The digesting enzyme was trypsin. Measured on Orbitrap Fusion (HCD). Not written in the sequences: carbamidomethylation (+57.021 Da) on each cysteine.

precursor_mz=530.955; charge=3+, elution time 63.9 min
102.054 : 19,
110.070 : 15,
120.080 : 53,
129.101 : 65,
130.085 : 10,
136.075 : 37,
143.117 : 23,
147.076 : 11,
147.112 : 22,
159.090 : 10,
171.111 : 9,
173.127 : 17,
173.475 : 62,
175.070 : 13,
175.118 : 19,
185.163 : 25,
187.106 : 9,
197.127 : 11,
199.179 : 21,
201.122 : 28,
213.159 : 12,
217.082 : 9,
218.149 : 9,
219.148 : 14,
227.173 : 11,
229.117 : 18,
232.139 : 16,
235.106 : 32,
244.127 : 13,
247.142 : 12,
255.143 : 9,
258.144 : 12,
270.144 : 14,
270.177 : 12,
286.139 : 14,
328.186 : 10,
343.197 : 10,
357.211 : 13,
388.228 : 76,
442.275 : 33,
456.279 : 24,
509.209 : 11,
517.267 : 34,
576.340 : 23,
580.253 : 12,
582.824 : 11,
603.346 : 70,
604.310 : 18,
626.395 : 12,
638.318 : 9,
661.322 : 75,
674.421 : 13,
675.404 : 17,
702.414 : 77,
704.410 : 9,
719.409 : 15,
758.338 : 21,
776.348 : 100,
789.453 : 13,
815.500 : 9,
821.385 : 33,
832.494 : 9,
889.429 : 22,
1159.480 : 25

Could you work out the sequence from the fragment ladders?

Neutral mass 1589.843 Da (precursor m/z 530.955, 3+).

y series, reading in from the C-terminus, initial value water plus a proton (19.018):
y1 175.118: +156.100 = R
y2 232.139: +57.021 = G
y(n) 388.228: +156.089 = a gap that could be R, or G + V
y(n) 517.267: +129.039 = E
y(n) 661.322: +144.055 = a gap that could be G + S
y(n) 776.348: +115.026 = D
y(n) 889.429: +113.081 = L/I
Last y ion to MH+: 701.42 = an unread stretch

b ladder, read from the N-terminal end, beginning with a proton (1.007):
b2 244.127: +243.120 = a gap that could be D + K, or G + W, or R + S
b3 357.211: +113.084 = L/I
b4 456.279: +99.068 = V
b5 603.346: +147.067 = F
b6 702.414: +99.068 = V
b7 815.500: +113.086 = L/I

That gives {243.120}LVFVLD{144.055}E{156.089}GR; these steps do not settle the rest. Mass does not tell L from I, so L stands for either.

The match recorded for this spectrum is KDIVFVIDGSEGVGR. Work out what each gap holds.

The gap of 243.120 is KD, calculated 243.122.
The gap of 144.055 is GS, calculated 144.053.
The gap of 156.089 is GV, calculated 156.090.
Total: 1589.841 Da calculated, 1589.843 Da from the precursor.

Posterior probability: 99%
Peaks accounted for: imm. E = 102.054; imm. F = 120.080; y1 = 175.118; internal IV-CO = 185.163; internal DI-CO = 201.122; internal IV = 213.159; internal SE = 217.082; internal VF-CO = 219.148; internal DI = 229.117; y2 = 232.139; b2 = 244.127; internal VF = 247.142; internal IDG = 286.139; internal DIV = 328.186; b6-NH3^2+ = 343.197; b3 = 357.211; y4 = 388.228; b4 = 456.279; y5 = 517.267; b5 = 603.346; y7 = 661.322; a6 = 674.421; b6 = 702.414; y8-H2O = 758.338; y8 = 776.348; b7 = 815.500; y9 = 889.429